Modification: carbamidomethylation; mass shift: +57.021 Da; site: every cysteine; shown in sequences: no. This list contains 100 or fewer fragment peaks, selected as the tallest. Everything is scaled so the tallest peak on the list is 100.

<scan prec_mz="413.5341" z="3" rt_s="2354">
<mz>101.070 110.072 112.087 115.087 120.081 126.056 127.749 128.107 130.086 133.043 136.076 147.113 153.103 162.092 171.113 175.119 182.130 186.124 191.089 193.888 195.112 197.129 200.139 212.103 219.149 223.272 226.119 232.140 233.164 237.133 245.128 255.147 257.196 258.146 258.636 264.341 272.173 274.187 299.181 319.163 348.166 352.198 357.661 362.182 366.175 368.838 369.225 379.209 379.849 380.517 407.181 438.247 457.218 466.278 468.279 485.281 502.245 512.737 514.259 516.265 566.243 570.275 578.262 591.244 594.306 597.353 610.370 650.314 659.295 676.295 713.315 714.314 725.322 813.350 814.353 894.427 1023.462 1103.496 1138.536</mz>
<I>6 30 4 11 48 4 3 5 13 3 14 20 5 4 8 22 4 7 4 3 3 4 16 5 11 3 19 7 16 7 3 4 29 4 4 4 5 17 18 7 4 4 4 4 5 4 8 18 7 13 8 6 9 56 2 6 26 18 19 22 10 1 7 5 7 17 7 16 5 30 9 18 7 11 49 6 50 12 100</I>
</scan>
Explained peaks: {"imm Q": 101.07, "imm H": 110.07, "imm R-NH3": 112.09, "imm F": 120.08, "imm C(cam)": 133.04, "a2": 171.11, "y1": 175.12, "y2": 232.14, "y4²⁺": 258.64, "y3-NH3": 362.18, "y3": 379.21, "y9³⁺": 379.85, "y6²⁺": 407.18, "y4": 516.27, "y5": 676.30, "y6": 813.35, "y8-NH3": 1023.46}
First choice: TPQVHCHFGR
P(correct): 99%
Next best: -
Modified residues: only the fixed ones; Formula: C53H79N19O14S; Share of listed intensity explained: 28%; Bonds covered: 7 of 9; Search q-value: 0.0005; Observed mass: 1237.580 Da; Order not fixed by the main ion series: P2-V4

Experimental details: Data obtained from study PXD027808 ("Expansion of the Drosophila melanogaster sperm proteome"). The sample originates from Drosophila melanogaster. enzyme=trypsin. The data come from Q Exactive.